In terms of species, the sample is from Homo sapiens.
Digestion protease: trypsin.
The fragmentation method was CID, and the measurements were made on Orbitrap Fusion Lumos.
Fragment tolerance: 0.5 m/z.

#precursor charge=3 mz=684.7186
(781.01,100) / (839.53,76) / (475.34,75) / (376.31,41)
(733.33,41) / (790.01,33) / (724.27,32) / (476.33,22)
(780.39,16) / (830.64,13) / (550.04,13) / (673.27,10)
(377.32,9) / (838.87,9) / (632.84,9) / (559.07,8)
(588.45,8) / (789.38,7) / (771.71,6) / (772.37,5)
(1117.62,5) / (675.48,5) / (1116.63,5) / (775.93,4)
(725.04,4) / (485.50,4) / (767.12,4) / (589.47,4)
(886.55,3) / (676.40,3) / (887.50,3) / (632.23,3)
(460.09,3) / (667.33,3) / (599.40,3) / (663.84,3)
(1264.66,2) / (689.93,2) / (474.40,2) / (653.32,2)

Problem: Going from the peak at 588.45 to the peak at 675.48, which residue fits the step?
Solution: The two peaks differ by 87.03; this matches serine (S), residue mass 87.03.

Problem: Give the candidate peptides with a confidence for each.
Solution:
1. [TMT6plex]-QIQGTETEFNSLVK[TMT6plex]	99%

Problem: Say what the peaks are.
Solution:
y1: 376.31
y2: 475.34
y3: 588.45
y4: 675.48
b3: 599.40
b6: 886.55
b8: 1116.63
b11++: 733.33
b13++: 838.87
b8-H2O++: 550.04
b12-H2O++: 780.39
y1 isotope: 377.32
y2 isotope: 476.33
y3 isotope: 589.47

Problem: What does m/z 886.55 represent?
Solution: Peak m/z 886.55 -> b6: the first 6 residues (QIQGTE), charge 1+.